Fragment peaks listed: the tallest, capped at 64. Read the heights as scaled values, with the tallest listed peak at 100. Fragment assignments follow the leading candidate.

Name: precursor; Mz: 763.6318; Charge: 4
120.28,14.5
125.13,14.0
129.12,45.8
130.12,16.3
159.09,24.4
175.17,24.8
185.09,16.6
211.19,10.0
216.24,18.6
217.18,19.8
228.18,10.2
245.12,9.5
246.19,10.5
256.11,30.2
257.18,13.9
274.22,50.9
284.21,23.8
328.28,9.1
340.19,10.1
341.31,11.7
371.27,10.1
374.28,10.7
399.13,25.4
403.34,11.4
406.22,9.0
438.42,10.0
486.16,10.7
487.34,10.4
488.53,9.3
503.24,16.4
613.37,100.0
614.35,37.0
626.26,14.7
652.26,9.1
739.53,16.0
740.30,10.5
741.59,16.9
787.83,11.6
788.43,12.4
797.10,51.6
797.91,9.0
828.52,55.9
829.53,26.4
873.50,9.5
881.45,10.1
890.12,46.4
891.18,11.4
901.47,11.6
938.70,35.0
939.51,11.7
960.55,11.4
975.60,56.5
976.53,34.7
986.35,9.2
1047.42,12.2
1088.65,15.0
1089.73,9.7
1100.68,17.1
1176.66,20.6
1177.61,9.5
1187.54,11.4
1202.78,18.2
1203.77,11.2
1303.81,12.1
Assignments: 175.17 y(1); 274.22 y(2); 403.34 y(3); 613.37 y(5); 741.59 y(6); 828.52 y(7); 975.60 y(8); 1088.65 y(9); 1202.78 y(10); 1303.81 y(11); 739.53 y(13)^2; 797.10 y(14)^2; 890.12 y(15)^2; 938.70 y(16)^2; 626.26 y(16)^3; 129.12 b(2)^2; 371.27 b(3); 873.50 b(7); 960.55 b(8); 1047.42 b(9); 1176.66 b(10); 159.09 imm W; 614.35 y(5) isotope; 829.53 y(7) isotope; 976.53 y(8) isotope; 1089.73 y(9) isotope; 1177.61 b(10) isotope; 1203.77 y(10) isotope
Assignment: KKNPFEESSEPWDSSTNLFSKPIEVR - near certain
Molecular formula: C136H207N35O45
Calculated monoisotopic mass: 3050.4985 Da
Error: -0.1 ppm
Precursor neutral mass: 3050.498 Da
Residues the ladder does not order: P4-E7, P22-I23

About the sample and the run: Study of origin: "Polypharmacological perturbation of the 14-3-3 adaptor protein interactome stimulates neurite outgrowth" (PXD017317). Species of origin: Rattus norvegicus. The sample: material: cortical neuron lysate; time: 7 days in vitro; extract: GST-14-3-3 epsilon pull-down. enzyme=trypsin. The data come from Orbitrap Fusion. Fragment m/z values are accurate only to about 0.5.